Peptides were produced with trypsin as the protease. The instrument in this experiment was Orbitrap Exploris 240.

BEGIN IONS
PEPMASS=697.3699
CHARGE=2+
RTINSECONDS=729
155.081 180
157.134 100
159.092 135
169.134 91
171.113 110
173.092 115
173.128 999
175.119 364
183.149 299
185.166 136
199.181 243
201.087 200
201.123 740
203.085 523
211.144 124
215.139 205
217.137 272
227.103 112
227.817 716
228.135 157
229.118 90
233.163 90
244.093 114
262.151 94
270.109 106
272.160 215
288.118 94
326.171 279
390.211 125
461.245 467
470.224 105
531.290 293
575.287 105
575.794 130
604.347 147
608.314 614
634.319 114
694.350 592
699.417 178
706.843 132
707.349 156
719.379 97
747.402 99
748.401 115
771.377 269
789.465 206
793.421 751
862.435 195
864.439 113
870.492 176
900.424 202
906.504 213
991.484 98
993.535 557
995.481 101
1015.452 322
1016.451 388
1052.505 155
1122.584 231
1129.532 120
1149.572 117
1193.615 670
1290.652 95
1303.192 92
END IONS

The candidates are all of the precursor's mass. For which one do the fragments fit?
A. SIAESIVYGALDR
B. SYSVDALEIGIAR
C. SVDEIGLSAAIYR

A
Counting the matched b and y ions gives 10 for A, 1 for B and 1 for C.

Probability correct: 99%
Marked peaks:
- 173.128: a2
- 793.421: y7
- 201.123: b2
- 1193.615: y11
- 694.350: y6
- 993.535: y9
- 175.119: y1
- 531.290: y5
- 1122.584: y10
- 272.160: b3
- 906.504: y8
- 270.109: AES-H2O internal
- 470.224: b5-H2O
- 288.118: AES internal